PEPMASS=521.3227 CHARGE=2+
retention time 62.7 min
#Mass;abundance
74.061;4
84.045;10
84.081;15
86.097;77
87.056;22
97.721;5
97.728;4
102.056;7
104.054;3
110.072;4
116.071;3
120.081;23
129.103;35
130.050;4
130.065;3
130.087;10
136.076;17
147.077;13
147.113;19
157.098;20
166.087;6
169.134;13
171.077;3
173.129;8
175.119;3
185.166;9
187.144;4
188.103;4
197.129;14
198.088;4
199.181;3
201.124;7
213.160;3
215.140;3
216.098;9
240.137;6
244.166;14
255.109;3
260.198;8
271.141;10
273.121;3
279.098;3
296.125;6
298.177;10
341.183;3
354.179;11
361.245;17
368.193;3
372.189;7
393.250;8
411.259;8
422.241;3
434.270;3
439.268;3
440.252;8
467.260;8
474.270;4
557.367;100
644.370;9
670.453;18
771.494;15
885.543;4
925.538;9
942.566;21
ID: VGNTIPVTIK (confidence 0.99)
Modified residues: none | Chemical formula: C47H84N12O14 | Bonds covered: 8 of 9 | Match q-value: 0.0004 | From protein: Uncharacterized protein (NEMVEDRAFT_v1g236748, A7RYG0) | Position in protein: 408-417 | Species: Nematostella vectensis | Precursor neutral mass: 1040.631 Da | Peptide ends: one end was not made by the enzyme | Residues whose order the peaks leave open: P6-V7
What each peak is: 147.113: y1 | 260.198: y2 | 361.245: y3 | 557.367: y5 | 670.453: y6 | 771.494: y7 | 885.543: y8 | 942.566: y9 | 157.098: b2 | 271.141: b3 | 372.189: b4 | 130.087: y1-NH3 | 434.270: y8-H2O 2+ | 925.538: y9-NH3 | 354.179: b4-H2O | 467.260: b5-H2O | 129.103: a2 | 169.134: PV-CO internal | 173.129: VT-CO internal | 187.144: TI-CO internal | 188.103: NT-CO internal | 197.129: PV internal | 198.088: NT-H2O internal | 201.124: VT internal | 215.140: TI internal | 216.098: NT internal | 255.109: GNT-H2O internal | 273.121: GNT internal | 298.177: PVT internal | 411.259: TIPV internal | 74.061: immonium T | 84.081: immonium K-NH3 | 86.097: immonium L/I | 87.056: immonium N

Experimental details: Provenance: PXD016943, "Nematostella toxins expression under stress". The specimen is from Nematostella vectensis. Enzymatic digestion was performed using trypsin. The instrument in this experiment was Q Exactive; ions were fragmented by HCD.